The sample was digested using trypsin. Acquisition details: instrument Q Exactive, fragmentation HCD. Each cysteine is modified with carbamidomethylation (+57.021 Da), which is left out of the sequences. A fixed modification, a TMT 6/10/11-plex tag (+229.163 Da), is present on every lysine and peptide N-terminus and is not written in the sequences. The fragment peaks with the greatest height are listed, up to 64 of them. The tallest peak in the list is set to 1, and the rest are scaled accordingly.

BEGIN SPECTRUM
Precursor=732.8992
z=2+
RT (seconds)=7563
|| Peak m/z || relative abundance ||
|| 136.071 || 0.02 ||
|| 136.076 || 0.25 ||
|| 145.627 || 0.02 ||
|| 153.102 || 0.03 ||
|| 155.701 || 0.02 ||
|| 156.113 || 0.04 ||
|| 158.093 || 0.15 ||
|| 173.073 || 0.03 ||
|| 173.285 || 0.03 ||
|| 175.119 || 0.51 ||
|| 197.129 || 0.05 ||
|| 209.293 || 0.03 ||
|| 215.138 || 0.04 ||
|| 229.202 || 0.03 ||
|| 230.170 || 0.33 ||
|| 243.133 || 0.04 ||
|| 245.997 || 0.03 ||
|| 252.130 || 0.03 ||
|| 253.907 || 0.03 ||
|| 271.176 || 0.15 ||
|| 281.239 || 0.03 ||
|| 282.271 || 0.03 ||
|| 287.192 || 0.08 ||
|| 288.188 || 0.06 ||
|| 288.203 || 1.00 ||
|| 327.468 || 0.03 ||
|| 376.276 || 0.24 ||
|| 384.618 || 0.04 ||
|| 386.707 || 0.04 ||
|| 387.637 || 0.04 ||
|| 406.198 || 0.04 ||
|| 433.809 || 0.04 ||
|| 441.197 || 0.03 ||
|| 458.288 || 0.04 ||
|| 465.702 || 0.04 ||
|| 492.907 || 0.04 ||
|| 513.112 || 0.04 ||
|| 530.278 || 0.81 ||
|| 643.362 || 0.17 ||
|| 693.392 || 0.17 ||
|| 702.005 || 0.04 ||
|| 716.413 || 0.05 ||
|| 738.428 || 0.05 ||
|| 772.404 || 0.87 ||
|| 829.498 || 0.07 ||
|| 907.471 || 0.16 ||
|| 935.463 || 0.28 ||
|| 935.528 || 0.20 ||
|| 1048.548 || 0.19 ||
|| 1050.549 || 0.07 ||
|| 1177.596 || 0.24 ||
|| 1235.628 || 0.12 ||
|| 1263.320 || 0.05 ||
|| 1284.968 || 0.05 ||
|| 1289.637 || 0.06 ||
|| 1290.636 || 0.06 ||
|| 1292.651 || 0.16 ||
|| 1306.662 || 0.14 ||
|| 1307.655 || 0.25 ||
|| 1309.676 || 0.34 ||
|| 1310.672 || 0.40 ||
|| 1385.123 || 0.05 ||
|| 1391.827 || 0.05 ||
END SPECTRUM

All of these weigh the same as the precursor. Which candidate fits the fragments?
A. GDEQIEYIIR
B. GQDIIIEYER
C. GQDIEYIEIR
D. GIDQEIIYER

Pick C, GQDIEYIEIR. A count of matched b and y ions gives 6 for A, 6 for B, 12 for C and 5 for D.

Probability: 99%
Explained peaks:
| m/z | ion |
|---|---|
| 136.08 | imm(Y) |
| 158.09 | y_1-NH3 |
| 175.12 | y_1 |
| 215.14 | internal-IE-CO |
| 230.17 | intact tag |
| 243.13 | internal-IE |
| 271.18 | y_2-NH3 |
| 287.19 | b_1 |
| 288.20 | y_2 |
| 406.20 | internal-IEY |
| 530.28 | b_3 |
| 643.36 | b_4 |
| 693.39 | y_5 |
| 772.40 | b_5 |
| 907.47 | a_6 |
| 935.46 | b_6 |
| 935.53 | y_7 |
| 1048.55 | b_7 |
| 1050.55 | y_8 |
| 1177.60 | b_8 |